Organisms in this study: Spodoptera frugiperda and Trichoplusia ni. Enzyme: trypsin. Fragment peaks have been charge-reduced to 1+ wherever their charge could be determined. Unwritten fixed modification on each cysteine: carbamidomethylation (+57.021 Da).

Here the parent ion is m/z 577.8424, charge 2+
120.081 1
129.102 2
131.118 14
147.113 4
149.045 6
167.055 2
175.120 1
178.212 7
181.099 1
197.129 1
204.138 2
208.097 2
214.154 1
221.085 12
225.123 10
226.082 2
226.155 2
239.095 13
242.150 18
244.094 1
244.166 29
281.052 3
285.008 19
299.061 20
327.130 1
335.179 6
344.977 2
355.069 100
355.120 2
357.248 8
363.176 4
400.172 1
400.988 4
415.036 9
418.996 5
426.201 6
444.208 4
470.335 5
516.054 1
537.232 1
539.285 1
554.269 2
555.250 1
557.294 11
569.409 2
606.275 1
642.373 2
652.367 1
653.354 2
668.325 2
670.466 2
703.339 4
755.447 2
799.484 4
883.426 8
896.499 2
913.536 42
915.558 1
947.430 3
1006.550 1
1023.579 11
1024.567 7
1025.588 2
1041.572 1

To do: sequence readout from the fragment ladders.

Given a precursor m/z of 577.8424 and a charge of 2+, the neutral mass equals 1153.670 Da.

y ladder as read from the C-terminus, with water plus a proton (19.018) as the base:
y1 147.113: +128.095 = K
y2 244.166: +97.053 = P
y3 357.248: +113.082 = L/I
y4 470.335: +113.087 = L/I
y5 569.409: +99.074 = V
y7 799.484: +230.075 = maybe E + T; order not shown
y8 913.536: +114.052 = N
Mass difference, last y ion to MH+: 241.14 = maybe L/I + Q; order not shown

The steps fix [241.14 Da]N[230.075 Da]VLLPK, where a mass stands for residues that they leave open. Mass does not tell L from I, so L stands for either.

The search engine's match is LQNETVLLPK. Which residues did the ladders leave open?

LQ weighs 241.143, for the gap of 241.14.
ET weighs 230.090, for the gap of 230.075.
Peptide mass: 1153.671 Da (calculated).

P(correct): 0.99
Interpreted peaks: 129.102 = y1-H2O | 147.113 = y1 | 214.154 = a2 | 225.123 = b2-NH3 | 226.155 = y2-H2O | 242.150 = b2 | 244.166 = y2 | 357.248 = y3 | 444.208 = int(NETV) | 470.335 = y4 | 569.409 = y5 | 668.325 = b6-NH3 | 799.484 = y7 | 896.499 = y8-NH3 | 913.536 = y8 | 1023.579 = y9-H2O | 1024.567 = y9-NH3